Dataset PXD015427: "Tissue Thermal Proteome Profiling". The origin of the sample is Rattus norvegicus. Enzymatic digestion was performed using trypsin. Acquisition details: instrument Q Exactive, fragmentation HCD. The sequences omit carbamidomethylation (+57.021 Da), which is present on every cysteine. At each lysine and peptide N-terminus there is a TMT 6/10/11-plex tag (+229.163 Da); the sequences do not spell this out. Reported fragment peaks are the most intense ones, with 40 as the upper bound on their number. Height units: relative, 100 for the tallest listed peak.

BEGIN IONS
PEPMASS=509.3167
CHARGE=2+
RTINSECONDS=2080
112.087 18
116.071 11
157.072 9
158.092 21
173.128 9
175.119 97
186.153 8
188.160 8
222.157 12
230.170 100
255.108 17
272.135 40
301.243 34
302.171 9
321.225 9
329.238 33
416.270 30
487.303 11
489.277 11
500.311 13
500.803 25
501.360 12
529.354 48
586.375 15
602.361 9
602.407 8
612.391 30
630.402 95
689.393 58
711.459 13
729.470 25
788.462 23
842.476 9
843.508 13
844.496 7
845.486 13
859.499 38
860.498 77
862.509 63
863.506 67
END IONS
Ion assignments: 175.12 -> y1 | 489.28 -> y4 | 602.36 -> y5 | 689.39 -> y6 | 329.24 -> b1 | 416.27 -> b2 | 529.35 -> b3 | 630.40 -> b4 | 729.47 -> b5 | 843.51 -> b6 | 158.09 -> y1-NH3 | 272.14 -> y2-NH3 | 612.39 -> b4-H2O | 711.46 -> b5-H2O | 301.24 -> a1 | 501.36 -> a3 | 602.41 -> a4 | 500.31 -> prec-H2O++ | 500.80 -> prec-NH3++ | 302.17 -> internal SLT | 112.09 -> imm R-NH3 | 230.17 -> tag ion
Peptide candidates: {"VSLTVNR": 0.99}
Cleavages seen: 6 of 6 | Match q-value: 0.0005 | Protein: Immunoglobulin superfamily member 6 (Igsf6, Q9Z0K5) | Location: 101-107 | Taxon: Rattus norvegicus | Observed mass: 1016.619 Da